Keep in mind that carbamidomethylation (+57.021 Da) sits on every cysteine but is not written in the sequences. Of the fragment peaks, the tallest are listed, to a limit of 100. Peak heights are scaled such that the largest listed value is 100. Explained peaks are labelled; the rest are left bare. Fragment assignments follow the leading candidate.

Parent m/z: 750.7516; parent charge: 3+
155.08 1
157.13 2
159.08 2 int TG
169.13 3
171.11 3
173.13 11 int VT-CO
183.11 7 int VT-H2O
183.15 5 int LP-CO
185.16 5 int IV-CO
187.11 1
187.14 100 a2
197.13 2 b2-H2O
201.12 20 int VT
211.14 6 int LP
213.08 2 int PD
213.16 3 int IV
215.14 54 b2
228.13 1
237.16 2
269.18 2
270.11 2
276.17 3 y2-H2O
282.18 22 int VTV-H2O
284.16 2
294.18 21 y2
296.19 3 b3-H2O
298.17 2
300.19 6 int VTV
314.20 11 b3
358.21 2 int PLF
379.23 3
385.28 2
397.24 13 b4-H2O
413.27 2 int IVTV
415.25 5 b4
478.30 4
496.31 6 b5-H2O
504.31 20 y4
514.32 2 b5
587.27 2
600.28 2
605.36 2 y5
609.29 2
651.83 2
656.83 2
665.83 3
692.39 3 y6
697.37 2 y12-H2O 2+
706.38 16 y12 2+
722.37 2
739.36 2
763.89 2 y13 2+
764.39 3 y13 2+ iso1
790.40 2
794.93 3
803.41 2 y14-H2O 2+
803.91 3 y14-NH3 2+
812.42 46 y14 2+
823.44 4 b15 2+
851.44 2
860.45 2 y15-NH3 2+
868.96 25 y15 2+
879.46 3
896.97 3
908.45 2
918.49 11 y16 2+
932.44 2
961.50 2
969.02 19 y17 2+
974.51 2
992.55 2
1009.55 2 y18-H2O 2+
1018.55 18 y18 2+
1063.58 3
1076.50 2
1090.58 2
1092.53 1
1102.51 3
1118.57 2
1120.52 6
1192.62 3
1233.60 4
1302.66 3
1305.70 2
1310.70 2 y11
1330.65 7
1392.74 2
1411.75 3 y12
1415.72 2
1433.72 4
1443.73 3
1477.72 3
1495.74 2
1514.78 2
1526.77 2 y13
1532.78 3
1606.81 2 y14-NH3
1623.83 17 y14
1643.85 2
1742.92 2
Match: TIVTVLPDTGERYLSTPLFK
Probability correct: 99%
Could also be: none in contention
Modifications: none; Theoretical neutral mass: 2249.2307 Da; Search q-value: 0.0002; Order taken from the database: T1-I2, G10-L14, P17-L18, F19-K20

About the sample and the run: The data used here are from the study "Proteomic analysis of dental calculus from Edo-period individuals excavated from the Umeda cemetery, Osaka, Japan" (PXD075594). Digestion: trypsin. Acquisition: HCD on Q Exactive Plus.